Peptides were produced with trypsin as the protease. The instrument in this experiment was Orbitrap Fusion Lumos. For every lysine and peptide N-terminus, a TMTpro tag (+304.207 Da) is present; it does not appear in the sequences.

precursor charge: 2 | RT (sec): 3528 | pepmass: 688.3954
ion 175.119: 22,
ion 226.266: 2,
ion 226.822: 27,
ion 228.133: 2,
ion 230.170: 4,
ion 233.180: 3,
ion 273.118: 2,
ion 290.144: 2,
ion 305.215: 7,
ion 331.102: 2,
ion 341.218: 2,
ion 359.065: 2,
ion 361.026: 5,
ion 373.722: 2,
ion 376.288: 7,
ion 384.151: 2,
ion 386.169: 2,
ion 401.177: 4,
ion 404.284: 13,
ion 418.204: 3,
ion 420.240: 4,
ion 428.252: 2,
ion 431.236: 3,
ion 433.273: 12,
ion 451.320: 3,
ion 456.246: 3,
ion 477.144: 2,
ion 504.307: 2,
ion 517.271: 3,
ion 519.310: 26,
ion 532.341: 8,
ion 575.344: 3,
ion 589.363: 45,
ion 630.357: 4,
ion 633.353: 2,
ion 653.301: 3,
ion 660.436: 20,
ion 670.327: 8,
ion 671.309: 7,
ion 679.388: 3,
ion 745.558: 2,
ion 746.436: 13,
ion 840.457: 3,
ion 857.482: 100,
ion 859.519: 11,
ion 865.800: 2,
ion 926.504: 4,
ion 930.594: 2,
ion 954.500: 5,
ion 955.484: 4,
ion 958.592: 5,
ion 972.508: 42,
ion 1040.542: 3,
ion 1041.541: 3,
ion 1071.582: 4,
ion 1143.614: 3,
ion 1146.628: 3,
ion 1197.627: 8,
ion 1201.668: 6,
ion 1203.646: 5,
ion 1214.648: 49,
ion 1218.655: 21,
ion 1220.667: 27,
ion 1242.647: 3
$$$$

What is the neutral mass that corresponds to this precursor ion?
Neutral mass = 2 × (m/z − 1.00728) = 1374.776 Da.

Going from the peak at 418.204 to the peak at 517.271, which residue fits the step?
The gap equals 99.067 and corresponds to valine (V), which has a residue mass of 99.068.

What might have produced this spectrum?
VN(deam)GGLLVQDR
Confidence: 0.99

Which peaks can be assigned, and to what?
175.119 = y(1)+ | 290.144 = y(2)+ | 418.204 = y(3)+ | 517.271 = y(4)+ | 630.357 = y(5)+ | 857.482 = y(8)+ | 972.508 = y(9)+ | 404.284 = b(1)+ | 519.310 = b(2)+ | 633.353 = b(4)+ | 746.436 = b(5)+ | 859.519 = b(6)+ | 958.592 = b(7)+ | 1201.668 = b(9)+ | 273.118 = y(2)-NH3+ | 401.177 = y(3)-NH3+ | 840.457 = y(8)-NH3+ | 420.240 = y(8)-H2O++ | 954.500 = y(9)-H2O+ | 955.484 = y(9)-NH3+ | 376.288 = a(1)+ | 930.594 = a(7)+ | 679.388 = precursor-H2O++ | 228.133 = int(VQ) | 341.218 = int(LVQ) | 456.246 = int(LVQD) | 305.215 = whole tag